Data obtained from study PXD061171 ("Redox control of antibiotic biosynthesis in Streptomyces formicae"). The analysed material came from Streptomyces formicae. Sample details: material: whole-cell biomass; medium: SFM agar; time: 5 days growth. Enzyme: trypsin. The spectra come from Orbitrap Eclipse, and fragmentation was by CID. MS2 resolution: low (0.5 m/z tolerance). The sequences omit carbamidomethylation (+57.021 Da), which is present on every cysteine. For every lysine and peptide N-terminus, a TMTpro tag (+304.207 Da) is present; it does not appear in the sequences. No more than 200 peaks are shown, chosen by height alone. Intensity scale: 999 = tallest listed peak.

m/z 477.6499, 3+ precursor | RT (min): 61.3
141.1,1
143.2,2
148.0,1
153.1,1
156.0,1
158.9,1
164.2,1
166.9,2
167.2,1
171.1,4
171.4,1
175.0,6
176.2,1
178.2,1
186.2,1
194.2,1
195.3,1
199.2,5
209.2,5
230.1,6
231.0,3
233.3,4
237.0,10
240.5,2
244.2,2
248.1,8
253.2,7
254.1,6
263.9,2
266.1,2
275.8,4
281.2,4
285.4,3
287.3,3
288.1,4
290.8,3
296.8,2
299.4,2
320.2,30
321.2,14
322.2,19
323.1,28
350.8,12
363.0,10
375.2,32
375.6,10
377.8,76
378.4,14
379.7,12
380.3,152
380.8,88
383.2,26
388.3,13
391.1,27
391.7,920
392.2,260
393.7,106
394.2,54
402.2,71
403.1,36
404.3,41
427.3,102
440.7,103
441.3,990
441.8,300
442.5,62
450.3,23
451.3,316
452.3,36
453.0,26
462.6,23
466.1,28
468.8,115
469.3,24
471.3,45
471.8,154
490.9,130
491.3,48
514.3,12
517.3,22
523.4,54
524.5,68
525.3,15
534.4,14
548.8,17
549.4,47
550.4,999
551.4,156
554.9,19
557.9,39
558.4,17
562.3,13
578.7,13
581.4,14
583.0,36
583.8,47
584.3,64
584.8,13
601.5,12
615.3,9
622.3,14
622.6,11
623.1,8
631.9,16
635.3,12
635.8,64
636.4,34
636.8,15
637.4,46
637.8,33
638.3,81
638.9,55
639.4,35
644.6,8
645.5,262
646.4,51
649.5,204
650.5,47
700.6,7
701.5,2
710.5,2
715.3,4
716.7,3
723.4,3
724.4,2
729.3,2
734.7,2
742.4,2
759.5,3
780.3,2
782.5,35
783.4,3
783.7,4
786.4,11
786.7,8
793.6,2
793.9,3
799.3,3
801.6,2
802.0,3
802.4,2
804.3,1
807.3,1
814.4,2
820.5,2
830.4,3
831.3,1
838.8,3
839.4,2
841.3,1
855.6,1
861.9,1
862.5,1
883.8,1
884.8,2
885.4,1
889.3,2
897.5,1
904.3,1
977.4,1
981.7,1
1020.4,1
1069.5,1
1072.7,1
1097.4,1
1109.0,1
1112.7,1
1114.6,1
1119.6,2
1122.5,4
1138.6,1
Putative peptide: VLQHVVK
P(correct): 99%
Other possibilities: none
Modifications: only the fixed ones | Elemental formula: C54[13C]14H117N13[15N]4O15 | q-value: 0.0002 | Protein: Malonyl CoA-acyl carrier protein transacylase (KY5_2299c, A0A291Q757) | Residues: 928-934 | Measured neutral mass: 1429.928 Da | Order taken from the database: none
Matched peaks:
550.4  y2
441.3  b5++
391.7  b4++
451.3  y1
645.5  b3
649.5  y3
551.4  y2 iso1
471.8  p-H2O+++
490.9  b6++
393.7  y4++
646.4  b3 iso1
650.5  y3 iso1
404.3  b1
452.3  y1 iso1
782.5  b4
517.3  b2
783.4  b4 iso1